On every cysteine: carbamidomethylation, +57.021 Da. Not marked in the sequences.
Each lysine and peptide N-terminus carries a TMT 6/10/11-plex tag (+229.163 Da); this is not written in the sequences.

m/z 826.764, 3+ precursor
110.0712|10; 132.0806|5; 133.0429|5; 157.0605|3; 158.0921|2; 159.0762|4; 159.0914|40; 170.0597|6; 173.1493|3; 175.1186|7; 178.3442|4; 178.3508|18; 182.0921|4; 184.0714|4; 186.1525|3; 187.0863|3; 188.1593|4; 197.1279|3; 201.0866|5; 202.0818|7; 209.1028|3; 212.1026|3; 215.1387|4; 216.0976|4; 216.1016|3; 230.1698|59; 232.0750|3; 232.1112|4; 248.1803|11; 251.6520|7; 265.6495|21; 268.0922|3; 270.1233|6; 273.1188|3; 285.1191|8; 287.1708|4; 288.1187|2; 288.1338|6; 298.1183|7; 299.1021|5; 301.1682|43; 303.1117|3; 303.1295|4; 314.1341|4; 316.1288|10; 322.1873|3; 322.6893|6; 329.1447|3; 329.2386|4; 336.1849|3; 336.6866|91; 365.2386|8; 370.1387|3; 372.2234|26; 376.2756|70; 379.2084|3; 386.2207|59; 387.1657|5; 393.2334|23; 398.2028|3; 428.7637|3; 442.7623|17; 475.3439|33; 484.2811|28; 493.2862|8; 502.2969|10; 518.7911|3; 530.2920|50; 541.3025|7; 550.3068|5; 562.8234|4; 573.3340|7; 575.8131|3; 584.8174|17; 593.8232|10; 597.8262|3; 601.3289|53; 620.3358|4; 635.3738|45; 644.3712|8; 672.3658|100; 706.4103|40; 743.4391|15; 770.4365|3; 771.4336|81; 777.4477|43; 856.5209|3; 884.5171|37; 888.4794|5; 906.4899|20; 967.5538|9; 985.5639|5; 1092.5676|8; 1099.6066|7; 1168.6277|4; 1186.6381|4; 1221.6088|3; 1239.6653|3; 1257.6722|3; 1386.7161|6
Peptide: YHAAVLTNSAEWEAACVK
Confidence in the match: 99%
Modifications: only the fixed ones
Measured neutral mass: 2477.270 Da
Matched peaks: imm H (110.0712) | imm C(cam) (133.0429) | internal SA (159.0762) | imm W (159.0914) | internal NS-H2O (184.0714) | internal LT-H2O (197.1279) | internal AE (201.0866) | internal NS (202.0818) | internal HA (209.1028) | internal LT (215.1387) | internal TN (216.0976) | cleaved tag (230.1698) | internal AC (232.0750) | b2++ (265.6495) | internal NSA (273.1188) | internal TNS-H2O (285.1191) | internal SAE (288.1187) | internal EW-CO (288.1338) | internal EW-H2O (298.1183) | b3++ (301.1682) | internal AAC (303.1117) | internal TNS (303.1295) | internal EW (316.1288) | b4++ (336.6866) | a1 (365.2386) | y1 (376.2756) | internal HAAV (379.2084) | b5++ (386.2207) | internal AEW (387.1657) | b1 (393.2334) | b6++ (442.7623) | y2 (475.3439) | b7-H2O++ (484.2811) | b7++ (493.2862) | a2 (502.2969) | b2 (530.2920) | b8-H2O++ (541.3025) | b8++ (550.3068) | a3 (573.3340) | b9-H2O++ (584.8174) | b9++ (593.8232) | b3 (601.3289) | b10-H2O++ (620.3358) | y3 (635.3738) | a4 (644.3712) | b4 (672.3658) | y4 (706.4103) | a5 (743.4391) | b5 (771.4336) | y5 (777.4477) | a6 (856.5209) | b6 (884.5171) | y6-H2O (888.4794) | y6 (906.4899) | b7-H2O (967.5538) | b7 (985.5639) | y7 (1092.5676) | b8 (1099.6066) | b9-H2O (1168.6277) | b9 (1186.6381) | y8 (1221.6088) | b10-H2O (1239.6653) | b10 (1257.6722) | b11 (1386.7161)

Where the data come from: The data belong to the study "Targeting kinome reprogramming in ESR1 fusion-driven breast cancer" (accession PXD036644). The study's record names Homo sapiens and Mus musculus. Experimental condition: material: patient-derived xenograft tumor; clinical group: ER-positive breast cancer; fraction: 05. The sample was digested using trypsin. Fragmentation was carried out by HCD, with LTQ Orbitrap as the instrument.